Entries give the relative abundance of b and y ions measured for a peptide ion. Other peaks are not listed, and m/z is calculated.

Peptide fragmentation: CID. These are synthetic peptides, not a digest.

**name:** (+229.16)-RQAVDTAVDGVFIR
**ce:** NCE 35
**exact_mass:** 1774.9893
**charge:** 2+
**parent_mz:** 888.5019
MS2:
386.271 <3>[b1] 435.271 <1>[y3] 489.274 <1>[y9(2+)] 514.330 <1>[b2] 585.367 <1>[b3] 591.361 <100>[y5]
593.325 <8>[b9(2+)] 621.836 <5>[b10(2+)] 631.841 <1>[y12(2+)] 671.370 <7>[b11(2+)] 684.435 <5>[b4] 706.388 <7>[y6]
744.904 <7>[b12(2+)] 799.462 <81>[b5] 801.446 <8>[b13(2+)] 805.457 <3>[y7] 876.494 <2>[y8] 971.547 <2>[b7]
977.541 <66>[y9] 1070.616 <6>[b8] 1092.568 <2>[y10] 1185.642 <84>[b9] 1191.637 <2>[y11] 1262.674 <4>[y12]
1341.732 <2>[b11] 1390.733 <4>[y13] 1488.801 <1>[b12] 1601.885 <7>[b13]

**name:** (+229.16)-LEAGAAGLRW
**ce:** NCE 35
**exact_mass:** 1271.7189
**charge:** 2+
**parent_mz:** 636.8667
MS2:
343.254 <28>[b1] 472.297 <61>[b2] 531.304 <6>[y4] 534.822 <100>[b9(2+)] 543.334 <28>[b3] 600.355 <17>[b4]
602.341 <11>[y5] 671.393 <33>[b5] 730.399 <28>[y7] 742.430 <33>[b6] 799.451 <50>[b7] 801.437 <72>[y8]
912.535 <44>[b8] 930.479 <72>[y9]

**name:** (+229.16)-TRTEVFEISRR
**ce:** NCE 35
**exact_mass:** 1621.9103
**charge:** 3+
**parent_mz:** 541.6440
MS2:
175.119 <28>[y1] 244.163 <3>[b2(2+)] 266.172 <6>[y4(2+)] 331.220 <4>[y2] 359.208 <19>[b4(2+)] 404.227 <2>[y6(2+)]
408.742 <4>[b5(2+)] 418.252 <3>[y3] 453.761 <17>[y7(2+)] 482.277 <9>[b6(2+)] 487.319 <3>[b2] 518.283 <4>[y8(2+)]
531.336 <11>[y4] 546.798 <14>[b7(2+)] 568.807 <1>[y9(2+)] 588.367 <1>[b3] 603.340 <11>[b8(2+)] 646.856 <10>[y10(2+)]
660.379 <3>[y5] 717.409 <21>[b4] 724.907 <100>[b10(2+)] 807.447 <2>[y6] 816.478 <1>[b5] 906.516 <2>[y7]
963.546 <1>[b6] 1092.589 <4>[b7] 1205.673 <1>[b8] 1292.707 <1>[y10]

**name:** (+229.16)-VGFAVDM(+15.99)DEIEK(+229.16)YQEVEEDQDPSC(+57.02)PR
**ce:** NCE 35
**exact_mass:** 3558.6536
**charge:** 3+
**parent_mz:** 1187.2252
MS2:
533.328 <2>[b3] 604.366 <3>[b4] 616.287 <64>[y5] 703.434 <2>[b5] 731.314 <1>[y6] 818.461 <13>[b6]
859.373 <14>[y7] 904.979 <3>[b12(2+)] 974.400 <3>[y8] 986.511 <4>[b13(2+)] 1050.540 <2>[b14(2+)] 1054.991 <6>[y15(2+)]
1080.523 <8>[b8] 1103.442 <4>[y9] 1115.061 <4>[b15(2+)] 1119.513 <3>[y16(2+)] 1164.595 <3>[b16(2+)] 1209.566 <1>[b9]
1229.117 <4>[b17(2+)] 1232.485 <4>[y10] 1240.576 <13>[y18(2+)] 1293.638 <6>[b18(2+)] 1298.090 <1>[y19(2+)] 1322.650 <2>[b10]
1331.553 <5>[y11] 1351.151 <29>[b19(2+)] 1371.607 <12>[y20(2+)] 1415.181 <4>[b20(2+)] 1429.121 <3>[y21(2+)] 1451.693 <3>[b11]
1460.596 <2>[y12] 1472.694 <100>[b21(2+)] 1514.173 <3>[y23(2+)] 1588.654 <3>[y13] 1616.218 <2>[y25(2+)] 1644.752 <2>[b24(2+)]
1693.278 <2>[b25(2+)] 1751.718 <3>[y14]

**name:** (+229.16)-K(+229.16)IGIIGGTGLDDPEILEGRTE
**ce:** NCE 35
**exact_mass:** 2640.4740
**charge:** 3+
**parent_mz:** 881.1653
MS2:
350.760 <1>[b2(2+)] 379.270 <4>[b3(2+)] 435.812 <7>[b4(2+)] 462.231 <5>[y4] 492.355 <9>[b5(2+)] 520.865 <5>[b6(2+)]
522.272 <1>[y9(2+)] 549.376 <4>[b7(2+)] 587.428 <2>[b1] 591.273 <5>[y5] 599.900 <8>[b8(2+)] 628.411 <11>[b9(2+)]
684.953 <10>[b10(2+)] 693.841 <1>[y12(2+)] 704.357 <8>[y6] 742.466 <30>[b11(2+)] 757.534 <2>[b3] 799.980 <100>[b12(2+)]
801.386 <12>[y15(2+)] 817.441 <6>[y7] 848.506 <3>[b13(2+)] 870.618 <2>[b4] 913.027 <9>[b14(2+)] 946.484 <2>[y8]
969.569 <5>[b15(2+)] 983.702 <5>[b5] 1026.111 <4>[b16(2+)] 1040.723 <2>[b6] 1043.537 <58>[y9] 1090.633 <6>[b17(2+)]
1097.745 <2>[b7] 1158.564 <8>[y10] 1198.792 <1>[b8] 1255.814 <1>[b9] 1273.591 <6>[y11] 1386.675 <1>[y12]
1443.696 <3>[y13] 1598.952 <2>[b12] 1601.765 <1>[y15] 1658.787 <2>[y16]

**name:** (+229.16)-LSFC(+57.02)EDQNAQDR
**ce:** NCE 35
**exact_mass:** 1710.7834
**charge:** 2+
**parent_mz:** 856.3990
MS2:
343.254 <11>[b1] 418.204 <1>[y3] 430.286 <9>[b2] 489.242 <4>[y4] 568.225 <2>[y9(2+)] 577.355 <6>[b3]
603.284 <5>[y5] 685.276 <2>[y11(2+)] 731.343 <64>[y6] 737.385 <9>[b4] 846.370 <16>[y7] 866.428 <11>[b5]
975.413 <5>[y8] 981.455 <100>[b6] 1109.513 <9>[b7] 1135.443 <10>[y9] 1223.556 <10>[b8] 1282.512 <12>[y10]
1294.594 <6>[b9] 1369.544 <26>[y11] 1422.652 <3>[b10] 1537.679 <26>[b11]

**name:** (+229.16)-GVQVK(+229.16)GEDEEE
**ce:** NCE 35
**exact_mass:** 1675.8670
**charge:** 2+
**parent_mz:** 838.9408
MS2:
287.192 <2>[b1] 386.260 <3>[b2] 485.826 <9>[b5(2+)] 514.319 <11>[b3] 578.858 <15>[b7(2+)] 613.387 <6>[b4]
636.372 <100>[b8(2+)] 700.893 <26>[b9(2+)] 707.237 <3>[y6] 765.414 <33>[b10(2+)] 970.645 <2>[b5] 1064.495 <7>[y7]
1163.563 <4>[y8] 1291.621 <3>[y9] 1390.690 <1>[y10]